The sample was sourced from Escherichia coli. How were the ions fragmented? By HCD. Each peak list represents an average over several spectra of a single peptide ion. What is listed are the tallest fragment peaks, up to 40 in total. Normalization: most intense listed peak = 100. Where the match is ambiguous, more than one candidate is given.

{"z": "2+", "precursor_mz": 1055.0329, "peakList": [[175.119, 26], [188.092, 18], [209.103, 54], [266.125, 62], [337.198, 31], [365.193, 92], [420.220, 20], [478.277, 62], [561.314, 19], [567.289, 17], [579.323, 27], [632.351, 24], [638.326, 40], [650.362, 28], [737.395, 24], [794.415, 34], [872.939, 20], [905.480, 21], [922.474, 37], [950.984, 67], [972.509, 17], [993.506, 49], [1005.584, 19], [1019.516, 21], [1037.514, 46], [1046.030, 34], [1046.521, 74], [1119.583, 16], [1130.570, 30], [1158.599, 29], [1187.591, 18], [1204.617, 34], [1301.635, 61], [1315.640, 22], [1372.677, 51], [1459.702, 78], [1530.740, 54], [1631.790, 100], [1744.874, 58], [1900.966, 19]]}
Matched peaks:
y1+ +R	175.119
y4+ +SSA	420.220
y5+ +F	567.289
y6+ +A	638.326
y8+ +GV	794.415
y9+ +Q	922.474
y10+ +A	993.506
y11+ +H	1130.570
y13+ +GN	1301.635
y15+ +SA	1459.702
y16+ +A	1530.740
y17+ +T	1631.790
y18+ +I	1744.874
y18++	872.939
y20+ +GV	1900.966
y20++	950.984
y21++ +H	1019.516
b2+ +AH	209.103
b3+ +G	266.125
b4+ +V	365.193
b5+ +I	478.277
b6+ +T	579.323
b7+ +A	650.362
b8+ +S	737.395
b13+	1187.591
b14+ +Q	1315.640
b15+ +G	1372.677
b6-H2O+	561.314
b7-H2O+	632.351
a4+	337.198
precursor-H2O++	1046.030
precursor-NH3++	1046.521
Putative peptide: AHGVITASAGNHAQGVAFSSAR - high, 99%
Modifications: none | Molecular formula: C89H141N31O29 | Monoisotopic mass: 2108.0511 Da | Protein's organism: Escherichia coli